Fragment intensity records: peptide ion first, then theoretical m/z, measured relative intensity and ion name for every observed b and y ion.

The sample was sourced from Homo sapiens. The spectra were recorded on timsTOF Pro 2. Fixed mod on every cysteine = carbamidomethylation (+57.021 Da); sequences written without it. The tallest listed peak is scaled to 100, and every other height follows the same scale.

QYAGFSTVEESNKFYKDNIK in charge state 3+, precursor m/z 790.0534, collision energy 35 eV
292.1292:63 b2
567.2562:44 b5
617.3617:93 y5
628.8353:56 y10^2
693.3566:83 y11^2
757.8779:11 y12^2
780.4250:52 y6
807.4121:75 y13^2
854.4043:72 b8
857.9360:59 y14^2
901.4520:55 y15^2
927.4935:52 y7
974.9862:49 y16^2
1003.4969:66 y17^2
1039.0155:100 y18^2
1112.4895:55 b10
1120.5471:81 y19^2
1256.6633:38 y10

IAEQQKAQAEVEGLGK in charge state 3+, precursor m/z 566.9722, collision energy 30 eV
204.1343:11 y2
314.1711:6 b3
317.2183:8 y3
366.2003:16 y7^2
374.2398:22 y4
385.2138:15 b7^2
442.2296:4 b4
465.7482:10 y9^2
503.2824:27 y5
549.2829:12 b10^2
565.3142:11 y11^2
570.2882:2 b5
602.3508:17 y6
629.3435:21 y12^2
663.3384:6 b12^2
693.3728:34 y13^2
731.3934:17 y7
757.8941:46 y14^2
769.4203:11 b7
793.4127:100 y15^2
802.4305:12 y8
897.4789:6 b8
930.4891:4 y9
968.5160:7 b9
1001.5262:8 y10
1097.5586:4 b10
1129.6212:9 y11
1257.6797:4 y12
1382.6910:7 b13

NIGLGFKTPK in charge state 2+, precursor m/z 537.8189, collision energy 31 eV
228.1343:19 b2
244.1656:12 y2
285.1557:16 b3
345.2133:28 y3
398.2398:19 b4
473.3082:18 y4
620.3766:13 y5
677.3981:17 y6
730.4246:8 b7
790.4822:12 y7
831.4723:10 b8
847.5036:100 y8
928.5251:6 b9
960.5877:2 y9

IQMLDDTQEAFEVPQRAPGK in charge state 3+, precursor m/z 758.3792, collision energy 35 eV
242.1499:18 b2
301.1870:28 y3
373.1904:43 b3
486.2745:30 b4
528.3253:29 y5
564.8116:16 y10^2
600.3302:23 y11^2
601.3014:30 b5
716.3284:12 b6
728.8808:38 y13^2
753.4366:98 y7
779.4046:26 y14^2
817.3760:31 b7
836.9181:46 y15^2
852.5050:47 y8
894.4316:73 y16^2
950.9736:54 y17^2
951.4567:40 b16^2
981.5476:5 y9
1016.4938:100 y18^2
1035.5017:22 b18^2
1074.4772:24 b9
1080.5232:11 y19^2
1128.6160:20 y10
1145.5143:14 b10
1199.6531:18 y11
1292.5828:33 b11
1328.6957:42 y12
1421.6254:24 b12